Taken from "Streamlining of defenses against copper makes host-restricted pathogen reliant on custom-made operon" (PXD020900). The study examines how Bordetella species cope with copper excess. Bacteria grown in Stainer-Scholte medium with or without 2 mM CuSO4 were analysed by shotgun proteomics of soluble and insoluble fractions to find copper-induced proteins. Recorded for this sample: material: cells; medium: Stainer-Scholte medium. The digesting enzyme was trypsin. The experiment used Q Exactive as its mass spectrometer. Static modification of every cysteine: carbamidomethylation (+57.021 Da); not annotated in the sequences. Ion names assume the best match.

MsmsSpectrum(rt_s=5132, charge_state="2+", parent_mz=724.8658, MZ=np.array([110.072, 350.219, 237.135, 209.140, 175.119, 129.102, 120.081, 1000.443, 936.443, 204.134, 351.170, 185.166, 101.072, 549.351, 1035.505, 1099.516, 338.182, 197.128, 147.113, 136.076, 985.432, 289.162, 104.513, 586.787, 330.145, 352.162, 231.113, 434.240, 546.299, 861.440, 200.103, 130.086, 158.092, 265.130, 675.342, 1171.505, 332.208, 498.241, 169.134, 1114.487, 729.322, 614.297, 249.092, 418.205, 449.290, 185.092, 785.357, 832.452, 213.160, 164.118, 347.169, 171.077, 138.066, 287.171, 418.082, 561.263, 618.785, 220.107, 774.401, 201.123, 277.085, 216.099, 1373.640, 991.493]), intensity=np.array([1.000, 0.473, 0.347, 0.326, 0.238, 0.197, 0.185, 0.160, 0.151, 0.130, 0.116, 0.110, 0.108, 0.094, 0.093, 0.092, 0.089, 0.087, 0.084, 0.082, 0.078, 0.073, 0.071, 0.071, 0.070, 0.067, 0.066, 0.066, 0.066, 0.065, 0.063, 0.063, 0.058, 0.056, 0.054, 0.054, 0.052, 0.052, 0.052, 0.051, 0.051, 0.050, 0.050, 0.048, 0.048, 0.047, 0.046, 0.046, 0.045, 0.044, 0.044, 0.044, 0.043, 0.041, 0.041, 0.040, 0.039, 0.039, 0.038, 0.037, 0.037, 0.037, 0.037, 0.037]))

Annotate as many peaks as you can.
mz,ion
147.11,y1+ +K
204.13,y2+ +G
351.17,y3+ +M[Oxidation]
498.24,y4+ +F
1000.44,y9+
1099.52,y10+ +V
618.79,y11++ +H
213.16,b2+ +IV
350.22,b3+ +H
449.29,b4+ +V
129.10,y1-H2O+
130.09,y1-NH3+
287.17,y3-CH4SO+
434.24,y4-CH4SO+
936.44,y9-CH4SO+
1035.51,y10-CH4SO+
586.79,y11-CH4SO++
332.21,b3-H2O+
546.30,b5-H2O+
614.30,b11-H2O++
185.17,a2+
209.14,internal VH-CO
216.10,internal SQ
237.14,internal VH
352.16,internal HVD
101.07,immonium Q
110.07,immonium H
120.08,immonium F

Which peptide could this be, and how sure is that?
IVHVDATSQFM[Oxidation]GK
ID confidence: very strong, 99%
Likely interfering peptide: M[Oxidation]EGEGQADFEYR, charge 2, m/z 724.29; its peaks: y1+ 175.12, b2+ 277.09, y2+ 338.18, y5+ 729.32, y8+ 985.43, y9+ 1114.49, y10+ 1171.51